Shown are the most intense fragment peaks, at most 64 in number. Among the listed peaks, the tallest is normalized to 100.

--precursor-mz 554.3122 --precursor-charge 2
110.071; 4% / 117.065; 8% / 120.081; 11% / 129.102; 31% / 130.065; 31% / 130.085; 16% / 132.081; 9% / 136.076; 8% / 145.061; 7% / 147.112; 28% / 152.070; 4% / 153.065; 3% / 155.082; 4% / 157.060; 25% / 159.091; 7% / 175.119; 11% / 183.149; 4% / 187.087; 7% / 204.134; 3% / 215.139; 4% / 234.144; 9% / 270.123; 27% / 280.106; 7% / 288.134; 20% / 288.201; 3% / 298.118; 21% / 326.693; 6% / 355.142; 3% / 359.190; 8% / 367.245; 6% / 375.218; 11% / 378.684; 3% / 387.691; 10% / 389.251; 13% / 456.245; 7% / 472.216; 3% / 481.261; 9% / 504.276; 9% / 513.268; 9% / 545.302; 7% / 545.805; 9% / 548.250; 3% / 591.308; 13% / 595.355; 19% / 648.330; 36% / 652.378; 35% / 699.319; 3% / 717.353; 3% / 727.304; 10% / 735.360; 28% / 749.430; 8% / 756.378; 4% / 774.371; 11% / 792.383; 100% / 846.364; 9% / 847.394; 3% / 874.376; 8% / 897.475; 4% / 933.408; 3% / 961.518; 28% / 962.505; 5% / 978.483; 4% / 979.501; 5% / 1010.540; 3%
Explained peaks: {"y1-H2O+": 129.102, "y1-NH3+": 130.085, "y1+": 147.112, "a2+": 183.149, "b6++": 326.693, "y3+": 359.190, "b3+": 367.245, "b7++": 375.218, "y4+": 456.245, "b9++": 481.261, "y5+": 513.268, "precursor-H2O++": 545.302, "precursor-NH3++": 545.805, "b5+": 595.355, "b6+": 652.378, "b7+": 749.430, "y8+": 897.475, "b9+": 961.518}
Sequences that fit: {"PLRVEGPPDK": "secure"}
Modifications: none; Chemical formula: C49H82N14O15; Calculated monoisotopic mass: 1106.6084 Da; Bond coverage: 6 of 9; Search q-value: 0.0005; From protein: Ganglioside-induced differentiation-associated protein 1 (Gdap1, O88741); Protein positions: 13-22; Measured neutral mass: 1106.610 Da; Cleavage: one end was not made by the enzyme; Stretches of unproven order: P1-L2, V4-E5, P8-D9

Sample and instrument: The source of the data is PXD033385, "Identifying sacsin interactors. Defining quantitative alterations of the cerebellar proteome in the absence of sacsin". Species in the dataset: Homo sapiens and Mus musculus. Conditions of this sample: strain: C57BL/6; material: cerebellum; genotype: wild type; extract: whole tissue lysate (8 M urea); method: Orbitrap Exploris 480. Proteins were proteolysed with trypsin. Peptide fragmentation: HCD.